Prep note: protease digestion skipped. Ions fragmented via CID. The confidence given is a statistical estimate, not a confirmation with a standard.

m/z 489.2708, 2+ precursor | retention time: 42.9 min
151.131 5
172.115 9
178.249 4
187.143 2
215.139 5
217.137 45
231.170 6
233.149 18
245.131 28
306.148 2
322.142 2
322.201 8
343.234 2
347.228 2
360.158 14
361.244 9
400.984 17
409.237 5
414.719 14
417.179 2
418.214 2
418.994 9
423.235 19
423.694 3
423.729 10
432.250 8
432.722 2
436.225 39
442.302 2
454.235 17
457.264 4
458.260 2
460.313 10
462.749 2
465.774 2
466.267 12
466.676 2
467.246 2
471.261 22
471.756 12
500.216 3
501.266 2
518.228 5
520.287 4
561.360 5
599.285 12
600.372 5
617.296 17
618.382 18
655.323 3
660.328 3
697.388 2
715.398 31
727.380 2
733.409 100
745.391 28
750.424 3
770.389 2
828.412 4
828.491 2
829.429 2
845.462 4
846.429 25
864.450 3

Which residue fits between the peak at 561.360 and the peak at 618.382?
Spacing 57.022 -> glycine (G), residue mass 57.021.

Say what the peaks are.
233.149 [y2]; 361.244 [y3]; 460.313 [y4]; 561.360 [y5]; 618.382 [y6]; 733.409 [y7]; 245.131 [b2]; 360.158 [b3]; 417.179 [b4]; 518.228 [b5]; 617.296 [b6]; 745.391 [b7]; 215.139 [y2-H2O]; 343.234 [y3-H2O]; 442.302 [y4-H2O]; 600.372 [y6-H2O]; 715.398 [y7-H2O]; 500.216 [b5-H2O]; 599.285 [b6-H2O]; 727.380 [b7-H2O]; 414.719 [b8-H2O²⁺]; 217.137 [a2]

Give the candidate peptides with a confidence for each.
1) MLDGTVKTI 99%

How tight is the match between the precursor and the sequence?
By calculation the m/z is 489.2704, which means an error of +0.7 ppm.

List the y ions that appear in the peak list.
y2, y3, y4, y5, y6 and y7.